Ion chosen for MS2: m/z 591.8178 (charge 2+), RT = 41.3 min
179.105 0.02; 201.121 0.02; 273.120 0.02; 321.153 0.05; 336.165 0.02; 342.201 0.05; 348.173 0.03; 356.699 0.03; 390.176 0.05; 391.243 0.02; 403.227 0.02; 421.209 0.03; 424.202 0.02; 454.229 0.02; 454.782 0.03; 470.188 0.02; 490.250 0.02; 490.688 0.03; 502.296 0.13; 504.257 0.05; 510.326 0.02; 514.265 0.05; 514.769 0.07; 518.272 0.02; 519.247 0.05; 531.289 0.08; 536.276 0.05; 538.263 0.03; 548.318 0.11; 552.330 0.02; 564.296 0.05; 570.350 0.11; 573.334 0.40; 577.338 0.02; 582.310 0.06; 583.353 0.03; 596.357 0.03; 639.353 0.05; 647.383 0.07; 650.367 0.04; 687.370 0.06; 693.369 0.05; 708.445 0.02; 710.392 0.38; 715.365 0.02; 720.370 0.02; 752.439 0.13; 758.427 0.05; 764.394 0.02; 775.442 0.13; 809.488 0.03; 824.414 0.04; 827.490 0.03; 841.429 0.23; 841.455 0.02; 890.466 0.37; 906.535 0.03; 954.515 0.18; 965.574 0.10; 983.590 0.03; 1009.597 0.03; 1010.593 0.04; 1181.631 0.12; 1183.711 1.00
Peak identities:
| m/z | ion |
|---|---|
| 201.121 | a2 |
| 273.120 | y2-17 |
| 342.201 | b3 |
| 403.227 | y3 |
| 502.296 | y4 |
| 573.334 | y5 |
| 693.369 | y6-17 |
| 710.392 | y6 |
| 841.429 | y7 |
| 954.515 | y8 |
Assignment: EVLMHAVLDR
Estimated confidence: 99%
PTMs: none
Chemical formula: C51H87N15O15S
Monoisotopic mass: 1181.6227 Da
Bonds covered: 6 of 9
Precursor neutral mass: 1181.621 Da

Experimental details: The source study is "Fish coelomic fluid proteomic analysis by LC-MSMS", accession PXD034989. Protease used: trypsin. MS used: timsTOF Pro.